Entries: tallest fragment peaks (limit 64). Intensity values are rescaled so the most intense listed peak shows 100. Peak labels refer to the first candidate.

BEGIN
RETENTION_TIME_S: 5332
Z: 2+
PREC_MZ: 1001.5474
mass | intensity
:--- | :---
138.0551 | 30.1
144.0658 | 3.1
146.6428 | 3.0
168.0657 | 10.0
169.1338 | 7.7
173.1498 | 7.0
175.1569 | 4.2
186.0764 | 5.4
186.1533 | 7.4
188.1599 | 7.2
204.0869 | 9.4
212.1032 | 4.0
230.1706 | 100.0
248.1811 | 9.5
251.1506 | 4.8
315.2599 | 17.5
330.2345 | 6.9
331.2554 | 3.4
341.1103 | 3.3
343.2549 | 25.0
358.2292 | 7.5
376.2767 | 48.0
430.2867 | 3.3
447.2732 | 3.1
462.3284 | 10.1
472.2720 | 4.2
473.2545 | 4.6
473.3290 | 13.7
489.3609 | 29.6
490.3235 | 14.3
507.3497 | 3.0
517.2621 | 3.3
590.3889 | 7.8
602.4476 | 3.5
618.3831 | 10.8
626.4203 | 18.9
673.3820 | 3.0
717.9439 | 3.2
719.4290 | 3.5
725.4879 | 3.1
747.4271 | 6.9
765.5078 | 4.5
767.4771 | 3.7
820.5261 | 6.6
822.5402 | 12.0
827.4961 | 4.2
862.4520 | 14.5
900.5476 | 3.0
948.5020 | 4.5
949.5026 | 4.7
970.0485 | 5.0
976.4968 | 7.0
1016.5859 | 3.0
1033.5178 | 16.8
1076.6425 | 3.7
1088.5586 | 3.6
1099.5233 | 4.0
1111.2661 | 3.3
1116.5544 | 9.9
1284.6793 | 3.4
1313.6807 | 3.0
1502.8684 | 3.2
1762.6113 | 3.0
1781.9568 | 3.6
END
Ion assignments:
mz,ion
376.28,y1
489.36,y2
626.42,y3
725.49,y4
822.54,y5
343.25,b1
490.32,b2
618.38,b3
747.43,b4
862.45,b5
976.50,b6
1033.52,b7
1076.64,y8-CH4SO
1116.55,b8-CH4SO
315.26,a1
462.33,a2
590.39,a3
719.43,a4
948.50,a6
251.15,int HL
447.27,int PVHL
230.17,intact tag
949.50,a6 13C
Best hit: (+229.16)-LFQEDNGM(+15.99)PVHLK(+229.16)
Est. probability: 0.99
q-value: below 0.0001 | Protein match: Cytochrome c oxidase subunit 7A2, mitochondrial (Cox7a2, P48771) | Protein positions: 34-46 | Species: Mus musculus | Order not fixed by the main ion series: none

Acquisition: Organism(s): Mus musculus. Recorded for this sample: material: spinal cord, Triton X-100 insoluble fraction; extract: 0.5% Triton X-100 insoluble fraction. The digest was prepared with trypsin. The instrument in this experiment was Orbitrap Fusion Lumos.